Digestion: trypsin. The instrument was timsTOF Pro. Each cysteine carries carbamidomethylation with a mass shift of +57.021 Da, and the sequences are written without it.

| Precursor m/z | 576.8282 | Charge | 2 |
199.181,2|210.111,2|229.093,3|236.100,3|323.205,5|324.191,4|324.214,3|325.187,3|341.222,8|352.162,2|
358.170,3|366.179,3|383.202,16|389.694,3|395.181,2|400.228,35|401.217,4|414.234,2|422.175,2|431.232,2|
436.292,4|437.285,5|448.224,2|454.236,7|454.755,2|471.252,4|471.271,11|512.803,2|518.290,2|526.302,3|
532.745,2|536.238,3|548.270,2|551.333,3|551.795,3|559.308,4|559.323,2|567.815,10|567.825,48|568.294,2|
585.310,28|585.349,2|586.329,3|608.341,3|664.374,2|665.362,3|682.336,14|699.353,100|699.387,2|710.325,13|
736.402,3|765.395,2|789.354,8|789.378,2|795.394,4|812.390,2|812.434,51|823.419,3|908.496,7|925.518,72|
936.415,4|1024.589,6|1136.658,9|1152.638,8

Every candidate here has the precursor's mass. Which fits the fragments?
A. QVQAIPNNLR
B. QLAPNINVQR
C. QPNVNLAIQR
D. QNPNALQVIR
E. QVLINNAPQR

E - QVLINNAPQR. Matched b and y ions stand at 3 for A, 2 for B, 2 for C, 2 for D and 9 for E.

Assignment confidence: 0.99
Ions assigned:
y6	699.353
y8	925.518
y7	812.434
p-H2O²⁺	567.825
y3	400.228
y5	585.310
y3-NH3	383.202
y6-NH3	682.336
y4	471.271
b3	341.222
y8-NH3	908.496
y4-NH3	454.236
y9	1024.589
b3-H2O	323.205
b4-H2O	436.292
b3-NH3	324.191
b6-NH3	665.362
NN internal	229.093
b7-NH3	736.402
y5-NH3	568.294
y9²⁺	512.803
y8-NH3²⁺	454.755
b6-H2O	664.374